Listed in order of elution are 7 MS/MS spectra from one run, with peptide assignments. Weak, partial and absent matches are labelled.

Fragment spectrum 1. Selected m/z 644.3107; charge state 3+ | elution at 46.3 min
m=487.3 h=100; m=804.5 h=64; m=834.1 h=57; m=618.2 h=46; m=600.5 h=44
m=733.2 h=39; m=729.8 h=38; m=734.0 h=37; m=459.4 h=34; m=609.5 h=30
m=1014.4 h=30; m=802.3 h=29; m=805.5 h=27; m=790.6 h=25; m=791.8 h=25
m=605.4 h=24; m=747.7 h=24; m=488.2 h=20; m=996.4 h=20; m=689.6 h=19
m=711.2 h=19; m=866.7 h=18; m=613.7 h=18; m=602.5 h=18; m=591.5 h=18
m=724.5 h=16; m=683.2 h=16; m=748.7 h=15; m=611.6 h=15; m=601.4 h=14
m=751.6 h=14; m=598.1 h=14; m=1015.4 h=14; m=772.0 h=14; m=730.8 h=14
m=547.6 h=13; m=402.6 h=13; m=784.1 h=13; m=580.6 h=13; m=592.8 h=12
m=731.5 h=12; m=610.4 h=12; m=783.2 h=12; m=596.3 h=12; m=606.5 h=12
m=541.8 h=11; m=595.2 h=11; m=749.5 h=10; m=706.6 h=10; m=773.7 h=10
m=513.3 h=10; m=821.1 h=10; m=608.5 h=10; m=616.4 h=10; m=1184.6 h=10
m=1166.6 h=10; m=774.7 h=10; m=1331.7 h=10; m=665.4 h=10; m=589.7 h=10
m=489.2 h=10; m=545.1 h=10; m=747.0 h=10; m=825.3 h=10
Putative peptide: [Formyl]-VHSDSETDDIGFIPSKR
How sure: highly likely
Modifications: formylation on the N-terminus; Calculated mass: 1929.9068 Da; Cleavages seen: 10 of 16; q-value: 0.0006
Marked peaks: 459.4 y8 2+; 487.3 y4; 488.2 y4 M+1; 600.5 y5; 601.4 y5 M+1; 683.2 b6; 689.6 y12 2+; 733.2 y13 2+; 790.6 y14 2+; 804.5 y7; 805.5 y7 M+1; 834.1 y15 2+; 996.4 b9-H2O; 1014.4 b9; 1015.4 b9 M+1; 1184.6 b11

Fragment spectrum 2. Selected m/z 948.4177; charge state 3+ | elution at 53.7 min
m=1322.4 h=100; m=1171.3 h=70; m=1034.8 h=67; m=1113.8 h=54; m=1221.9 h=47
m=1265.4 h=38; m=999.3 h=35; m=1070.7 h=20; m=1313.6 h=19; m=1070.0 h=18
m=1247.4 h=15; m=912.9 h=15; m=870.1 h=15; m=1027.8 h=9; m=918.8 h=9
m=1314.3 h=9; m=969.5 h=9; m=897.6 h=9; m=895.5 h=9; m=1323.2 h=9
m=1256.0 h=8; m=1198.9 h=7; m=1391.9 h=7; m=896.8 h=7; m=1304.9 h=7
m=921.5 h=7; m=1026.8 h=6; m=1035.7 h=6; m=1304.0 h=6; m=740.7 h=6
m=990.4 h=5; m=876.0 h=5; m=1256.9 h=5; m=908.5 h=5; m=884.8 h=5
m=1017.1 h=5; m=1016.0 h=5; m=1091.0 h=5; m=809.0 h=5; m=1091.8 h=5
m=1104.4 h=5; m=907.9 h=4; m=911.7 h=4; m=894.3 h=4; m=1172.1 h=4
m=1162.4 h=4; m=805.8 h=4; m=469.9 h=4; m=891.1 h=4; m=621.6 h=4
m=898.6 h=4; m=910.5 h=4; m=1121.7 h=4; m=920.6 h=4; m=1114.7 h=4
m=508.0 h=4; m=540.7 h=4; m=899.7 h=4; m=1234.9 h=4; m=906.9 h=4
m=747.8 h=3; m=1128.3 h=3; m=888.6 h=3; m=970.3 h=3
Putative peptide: AQNSTDSAAEEEEEAEAAAFPEAYRR at M+1
How sure: highly likely
Modifications: none; Calculated mass: 2841.2325 Da; Cleavages seen: 9 of 25; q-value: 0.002; From protein: Brain-enriched guanylate kinase-associated protein (Begain, Q68EF6); Protein positions: 259-284
Marked peaks: 870.1 y15 2+; 918.8 y25-H2O 3+ or y25-NH3 3+; 920.6 y7-H2O; 921.5 y7-NH3; 999.3 y17 2+; 1034.8 y18 2+; 1070.0 y19 2+; 1104.4 b11; 1113.8 y20 2+; 1171.3 y21 2+; 1221.9 y22 2+; 1265.4 y23 2+; 1313.6 y24-NH3 2+ or y24-H2O 2+; 1322.4 y24 2+

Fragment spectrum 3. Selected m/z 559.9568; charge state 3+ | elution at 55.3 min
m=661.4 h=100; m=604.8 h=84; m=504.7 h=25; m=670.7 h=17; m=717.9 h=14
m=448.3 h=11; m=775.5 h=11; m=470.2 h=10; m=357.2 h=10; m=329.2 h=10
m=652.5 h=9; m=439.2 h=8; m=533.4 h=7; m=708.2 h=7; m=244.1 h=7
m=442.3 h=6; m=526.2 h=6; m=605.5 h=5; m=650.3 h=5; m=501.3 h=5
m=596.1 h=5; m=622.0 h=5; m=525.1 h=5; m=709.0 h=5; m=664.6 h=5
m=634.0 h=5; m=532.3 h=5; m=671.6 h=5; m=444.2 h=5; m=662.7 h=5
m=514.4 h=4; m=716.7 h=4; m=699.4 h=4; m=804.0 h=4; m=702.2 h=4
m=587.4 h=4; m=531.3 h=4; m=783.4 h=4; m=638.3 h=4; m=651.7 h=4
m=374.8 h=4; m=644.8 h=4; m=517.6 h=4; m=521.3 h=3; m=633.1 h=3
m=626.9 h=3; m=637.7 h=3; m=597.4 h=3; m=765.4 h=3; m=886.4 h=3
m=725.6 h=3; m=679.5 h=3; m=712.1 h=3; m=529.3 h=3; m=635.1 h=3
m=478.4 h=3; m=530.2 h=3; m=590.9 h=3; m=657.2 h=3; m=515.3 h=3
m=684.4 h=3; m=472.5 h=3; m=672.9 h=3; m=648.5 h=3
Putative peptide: AGDIITVLEQH[Carbamidomethyl]PDGR
How sure: about even
Other candidates: AGDIITVLEQHPD[Carbamidomethyl]GR, less likely; AGDIITVLE[Carbamidomethyl]QHPDGR, less likely
These differ only in where the modification sits.
Marked peaks, assuming the first: 244.1 b3; 329.2 y3-H2O or a4; 357.2 b4; 439.2 y7-H2O 2+; 444.2 y4; 448.3 y7 2+; 470.2 b5; 504.7 y8 2+; 604.8 y10 2+; 638.3 y5; 652.5 y11-H2O 2+ or b7-H2O; 661.4 y11 2+; 717.9 y12 2+; 775.5 y13 2+; 783.4 b8

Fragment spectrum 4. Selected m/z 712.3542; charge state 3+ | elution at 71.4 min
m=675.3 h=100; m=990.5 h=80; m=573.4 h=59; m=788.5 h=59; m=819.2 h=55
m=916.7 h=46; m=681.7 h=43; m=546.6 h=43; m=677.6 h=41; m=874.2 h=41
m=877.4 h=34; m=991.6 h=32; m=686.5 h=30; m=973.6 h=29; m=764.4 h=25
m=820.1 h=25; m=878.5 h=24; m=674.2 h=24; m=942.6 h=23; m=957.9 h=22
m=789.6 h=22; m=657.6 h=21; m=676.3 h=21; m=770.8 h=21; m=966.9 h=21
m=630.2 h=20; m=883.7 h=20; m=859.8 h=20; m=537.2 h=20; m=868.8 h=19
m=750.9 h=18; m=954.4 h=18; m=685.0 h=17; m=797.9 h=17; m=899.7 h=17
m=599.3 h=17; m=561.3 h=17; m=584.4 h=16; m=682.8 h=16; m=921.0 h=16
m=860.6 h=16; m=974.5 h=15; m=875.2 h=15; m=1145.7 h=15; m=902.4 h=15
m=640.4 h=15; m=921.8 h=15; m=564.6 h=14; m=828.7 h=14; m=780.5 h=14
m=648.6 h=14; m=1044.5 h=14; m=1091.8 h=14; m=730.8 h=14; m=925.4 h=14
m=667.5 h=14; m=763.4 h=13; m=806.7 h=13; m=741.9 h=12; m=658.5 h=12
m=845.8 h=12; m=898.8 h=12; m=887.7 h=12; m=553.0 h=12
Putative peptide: YLNDEELITQQLND[Carbamidomethyl]LEK
How sure: about even
Other candidates: YLNDEELITQQLNDLE[Carbamidomethyl]K, less likely; YLNDEELITQQLNDLEK[Carbamidomethyl], less likely
These differ only in where the modification sits.
Marked peaks, assuming the first: 546.6 b9 2+; 561.3 y4; 573.4 y9 2+; 630.2 y10 2+; 675.3 y5; 676.3 y5 M+1; 686.5 y11 2+; 730.8 b12 2+; 750.9 y12 2+; 764.4 b6; 788.5 y6; 789.6 y6 M+1; 874.2 b14 2+; 877.4 b7; 878.5 b7 M+1; 916.7 y7; 990.5 b8; 991.6 b8 M+1; 1044.5 y8; 1145.7 y9

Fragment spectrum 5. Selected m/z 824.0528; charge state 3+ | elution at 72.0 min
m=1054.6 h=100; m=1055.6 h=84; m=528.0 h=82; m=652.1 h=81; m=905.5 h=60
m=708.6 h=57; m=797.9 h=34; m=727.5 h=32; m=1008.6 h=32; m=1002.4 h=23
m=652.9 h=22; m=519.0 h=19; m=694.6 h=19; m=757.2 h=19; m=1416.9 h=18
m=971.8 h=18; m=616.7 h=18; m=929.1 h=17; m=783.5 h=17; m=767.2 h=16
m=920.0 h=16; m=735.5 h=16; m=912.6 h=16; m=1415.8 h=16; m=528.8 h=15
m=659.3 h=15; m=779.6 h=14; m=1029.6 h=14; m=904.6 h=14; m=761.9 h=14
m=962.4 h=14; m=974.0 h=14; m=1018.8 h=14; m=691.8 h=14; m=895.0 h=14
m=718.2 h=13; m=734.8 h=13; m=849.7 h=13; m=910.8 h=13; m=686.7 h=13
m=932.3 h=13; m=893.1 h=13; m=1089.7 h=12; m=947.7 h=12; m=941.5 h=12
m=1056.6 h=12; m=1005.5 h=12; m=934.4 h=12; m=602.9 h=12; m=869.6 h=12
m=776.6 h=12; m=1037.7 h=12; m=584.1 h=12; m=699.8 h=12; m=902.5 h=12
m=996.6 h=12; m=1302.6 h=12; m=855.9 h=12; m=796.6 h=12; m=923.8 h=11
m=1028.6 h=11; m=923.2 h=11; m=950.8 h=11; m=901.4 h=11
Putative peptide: VGERWEMLDDAIPGTDGDFFAK at M+1
How sure: more likely than not
Marked peaks: 528.0 y10 2+; 652.1 b11 2+; 708.6 b12 2+; 734.8 y14 2+; 757.2 b13 2+; 776.6 b14-H2O 2+; 1054.6 y10; 1055.6 y10 M+1; 1302.6 b11; 1415.8 b12

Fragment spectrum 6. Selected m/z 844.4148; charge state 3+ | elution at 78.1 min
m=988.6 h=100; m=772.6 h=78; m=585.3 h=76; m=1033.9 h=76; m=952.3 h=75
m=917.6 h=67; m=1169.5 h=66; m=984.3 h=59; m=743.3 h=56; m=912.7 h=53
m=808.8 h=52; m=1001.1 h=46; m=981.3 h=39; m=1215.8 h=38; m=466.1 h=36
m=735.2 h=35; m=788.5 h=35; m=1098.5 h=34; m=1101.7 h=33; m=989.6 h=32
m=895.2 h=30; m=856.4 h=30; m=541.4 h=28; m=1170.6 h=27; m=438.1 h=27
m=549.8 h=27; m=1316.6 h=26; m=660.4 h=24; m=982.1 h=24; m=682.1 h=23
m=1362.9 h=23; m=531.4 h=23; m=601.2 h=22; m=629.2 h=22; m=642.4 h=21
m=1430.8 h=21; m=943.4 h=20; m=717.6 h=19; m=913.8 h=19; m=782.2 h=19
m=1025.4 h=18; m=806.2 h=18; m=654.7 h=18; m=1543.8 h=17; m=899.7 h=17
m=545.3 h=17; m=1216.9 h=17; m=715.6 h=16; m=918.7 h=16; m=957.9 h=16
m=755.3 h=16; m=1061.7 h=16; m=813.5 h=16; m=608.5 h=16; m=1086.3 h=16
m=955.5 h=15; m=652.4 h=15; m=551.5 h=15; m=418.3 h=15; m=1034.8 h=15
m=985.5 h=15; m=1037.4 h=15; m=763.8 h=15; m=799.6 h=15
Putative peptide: C[Carbamidomethyl]N[Ammonia-loss]AHYNLQNAFNLAEKELGLTK
How sure: more likely than not
Marked peaks: 418.3 y4; 466.1 b4; 531.4 y5; 549.8 b9 2+; 551.5 y10 2+; 585.3 b10 2+; 608.5 y11 2+; 629.2 b5; 642.4 y6-H2O; 660.4 y6; 682.1 y12 2+; 717.6 y13 2+; 735.2 y19 3+; 743.3 b6; 772.6 b13 2+; 788.5 y7; 856.4 b7; 895.2 y16 2+; 917.6 y8; 918.7 y8 M+1; 952.3 y17 2+; 984.3 b8; 988.6 y9; 989.6 y9 M+1; 1001.1 b17 2+; 1033.9 y18 2+; 1086.3 b19 2+; 1098.5 b9; 1101.7 y10; 1169.5 b10; 1170.6 b10 M+1; 1215.8 y11; 1216.9 y11 M+1; 1316.6 b11; 1362.9 y12; 1430.8 b12; 1543.8 b13

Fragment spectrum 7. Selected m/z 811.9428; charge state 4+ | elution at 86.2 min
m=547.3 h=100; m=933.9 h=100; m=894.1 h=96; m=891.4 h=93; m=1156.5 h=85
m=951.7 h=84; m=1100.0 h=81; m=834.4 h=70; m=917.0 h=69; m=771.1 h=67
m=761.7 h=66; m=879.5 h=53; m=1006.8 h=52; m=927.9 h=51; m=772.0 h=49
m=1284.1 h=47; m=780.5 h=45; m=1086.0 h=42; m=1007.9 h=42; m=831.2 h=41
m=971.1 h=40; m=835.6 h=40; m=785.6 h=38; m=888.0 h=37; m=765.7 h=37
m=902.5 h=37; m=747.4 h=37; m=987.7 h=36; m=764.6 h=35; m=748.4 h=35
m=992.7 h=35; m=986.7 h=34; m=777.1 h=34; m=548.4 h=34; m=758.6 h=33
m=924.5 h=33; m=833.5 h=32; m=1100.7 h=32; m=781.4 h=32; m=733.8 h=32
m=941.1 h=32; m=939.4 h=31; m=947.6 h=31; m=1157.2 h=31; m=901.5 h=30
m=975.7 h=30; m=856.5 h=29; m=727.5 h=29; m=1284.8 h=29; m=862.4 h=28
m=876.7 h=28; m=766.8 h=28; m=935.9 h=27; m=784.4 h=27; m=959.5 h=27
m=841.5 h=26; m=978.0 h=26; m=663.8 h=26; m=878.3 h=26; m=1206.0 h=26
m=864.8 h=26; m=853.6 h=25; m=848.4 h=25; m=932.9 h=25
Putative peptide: NLDIE[Carbamidomethyl]RPTYTNLNRLISQIVSSITASLR
How sure: less likely
Other candidates: NLD[Carbamidomethyl]IERPTYTNLNRLISQIVSSITASLR, less likely; [Carbamidomethyl]-NLDIERPTYTNLNRLISQIVSSITASLR, less likely
These differ only in where the modification sits.
Marked peaks, assuming the first: 547.3 y5; 548.4 y5 M+1; 747.4 y7; 784.4 y21 3+; 834.4 y8; 878.3 b7-NH3; 879.5 b14 2+ or y16 2+; 935.9 b15 2+ or y17 2+; 992.7 b16 2+; 1006.8 y26 3+; 1100.0 b18 2+; 1206.0 b20 2+

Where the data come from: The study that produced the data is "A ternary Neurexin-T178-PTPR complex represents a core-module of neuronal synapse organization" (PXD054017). Species listed for the study: Mus musculus and Rattus norvegicus. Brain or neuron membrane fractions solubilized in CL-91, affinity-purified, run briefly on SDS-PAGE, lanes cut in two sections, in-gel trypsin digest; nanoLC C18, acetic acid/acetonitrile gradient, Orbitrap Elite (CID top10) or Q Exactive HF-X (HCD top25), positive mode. Sample details: material: brain membrane fraction; treatment: affinity purification with anti-RTN4R; method: Orbitrap Elite, CID top10. The proteins were cleaved with trypsin. Expect fragment mass errors of up to 0.5 m/z.